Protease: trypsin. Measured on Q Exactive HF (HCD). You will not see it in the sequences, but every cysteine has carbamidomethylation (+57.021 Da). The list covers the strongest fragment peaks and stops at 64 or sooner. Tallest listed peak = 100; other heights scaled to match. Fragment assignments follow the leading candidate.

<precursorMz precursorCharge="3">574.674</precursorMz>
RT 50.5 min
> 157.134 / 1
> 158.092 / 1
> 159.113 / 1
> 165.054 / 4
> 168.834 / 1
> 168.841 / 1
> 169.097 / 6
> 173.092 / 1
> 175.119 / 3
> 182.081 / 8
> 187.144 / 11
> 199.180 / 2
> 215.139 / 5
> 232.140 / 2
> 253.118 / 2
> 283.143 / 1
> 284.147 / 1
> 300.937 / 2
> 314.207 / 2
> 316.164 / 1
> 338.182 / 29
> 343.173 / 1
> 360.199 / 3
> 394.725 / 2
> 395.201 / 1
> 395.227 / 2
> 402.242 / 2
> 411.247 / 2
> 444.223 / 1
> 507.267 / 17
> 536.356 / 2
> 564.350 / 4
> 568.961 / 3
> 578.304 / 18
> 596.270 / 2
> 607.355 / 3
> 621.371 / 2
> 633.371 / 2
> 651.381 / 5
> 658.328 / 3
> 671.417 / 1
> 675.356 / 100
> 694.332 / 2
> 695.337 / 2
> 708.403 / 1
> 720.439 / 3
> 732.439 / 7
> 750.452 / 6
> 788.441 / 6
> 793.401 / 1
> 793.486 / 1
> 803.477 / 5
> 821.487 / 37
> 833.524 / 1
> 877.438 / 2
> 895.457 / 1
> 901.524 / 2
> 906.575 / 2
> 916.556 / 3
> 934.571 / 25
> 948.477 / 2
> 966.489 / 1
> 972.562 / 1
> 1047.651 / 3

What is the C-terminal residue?
Arginine (R)

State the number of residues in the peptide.
It contains 16 residues.

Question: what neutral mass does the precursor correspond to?
In daltons, 1721.000, from (m/z − 1.00728) × 3.

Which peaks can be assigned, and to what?
175.12: y1 +R
232.14: y2 +G
360.20: y3 +Q
507.27: y4 +F
578.30: y5 +A
675.36: y6 +P
338.18: y6++
788.44: y7 +L
394.73: y7++
901.52: y8 +I
972.56: y9 +A
215.14: b2 +TI
314.21: b3 +V
564.35: b5 +LH
651.38: b6 +S
750.45: b7 +V
821.49: b8 +A
411.25: b8++
934.57: b9 +I
1047.65: b10 +L
158.09: y1-NH3
343.17: y3-NH3
658.33: y6-NH3
633.37: b6-H2O
732.44: b7-H2O
803.48: b8-H2O
402.24: b8-H2O++
916.56: b9-H2O
187.14: a2
536.36: a5
793.49: a8
906.58: a9
169.10: int PA
316.16: int PAF
395.20: int HSVA
444.22: int PAFQ

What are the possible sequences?
TIVLHSVAILPAFQGR (very high, 99%)